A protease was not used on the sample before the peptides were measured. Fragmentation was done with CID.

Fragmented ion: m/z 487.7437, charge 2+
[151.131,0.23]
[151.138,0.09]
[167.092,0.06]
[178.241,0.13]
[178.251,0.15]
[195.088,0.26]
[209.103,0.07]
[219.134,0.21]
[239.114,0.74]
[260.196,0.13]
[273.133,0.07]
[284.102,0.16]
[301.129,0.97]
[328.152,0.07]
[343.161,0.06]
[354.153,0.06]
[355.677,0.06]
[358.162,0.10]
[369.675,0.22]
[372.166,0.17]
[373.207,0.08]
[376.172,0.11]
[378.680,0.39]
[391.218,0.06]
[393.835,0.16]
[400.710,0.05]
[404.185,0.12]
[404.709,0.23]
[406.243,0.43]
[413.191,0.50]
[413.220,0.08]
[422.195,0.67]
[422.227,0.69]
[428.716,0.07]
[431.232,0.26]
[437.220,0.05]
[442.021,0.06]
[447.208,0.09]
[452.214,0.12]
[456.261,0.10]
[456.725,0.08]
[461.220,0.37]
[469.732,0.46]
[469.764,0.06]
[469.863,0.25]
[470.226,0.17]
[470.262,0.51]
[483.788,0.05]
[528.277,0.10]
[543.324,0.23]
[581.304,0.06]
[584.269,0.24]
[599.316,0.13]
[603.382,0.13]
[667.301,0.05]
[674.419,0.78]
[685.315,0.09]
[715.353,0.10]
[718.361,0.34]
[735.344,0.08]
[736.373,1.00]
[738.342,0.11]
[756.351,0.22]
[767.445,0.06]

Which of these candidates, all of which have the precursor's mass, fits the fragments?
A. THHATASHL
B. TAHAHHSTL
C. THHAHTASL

Candidate C, THHAHTASL. The number of matched b and y ions is 8 for A, 3 for B and 15 for C.

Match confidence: firm, 99%
Fragment assignments: 219.134 (y(2)); 391.218 (y(4)); 528.277 (y(5)); 599.316 (y(6)); 736.373 (y(7)); 437.220 (y(8) 2+); 239.114 (b(2)); 376.172 (b(3)); 447.208 (b(4)); 584.269 (b(5)); 685.315 (b(6)); 343.161 (b(6) 2+); 756.351 (b(7)); 378.680 (b(7) 2+); 422.195 (b(8) 2+); 373.207 (y(4)-H2O); 581.304 (y(6)-H2O); 718.361 (y(7)-H2O); 358.162 (b(3)-H2O); 667.301 (b(6)-H2O); 738.342 (b(7)-H2O); 369.675 (b(7)-H2O 2+); 413.191 (b(8)-H2O 2+); 209.103 (internal HA)
Probably co-isolated: YHAKSQKL, charge 2, m/z 487.77; its peaks: 260.196 (y(2)); 301.129 (b(2)); 372.166 (b(3)); 603.382 (y(5)); 674.419 (y(6)); 715.353 (b(6))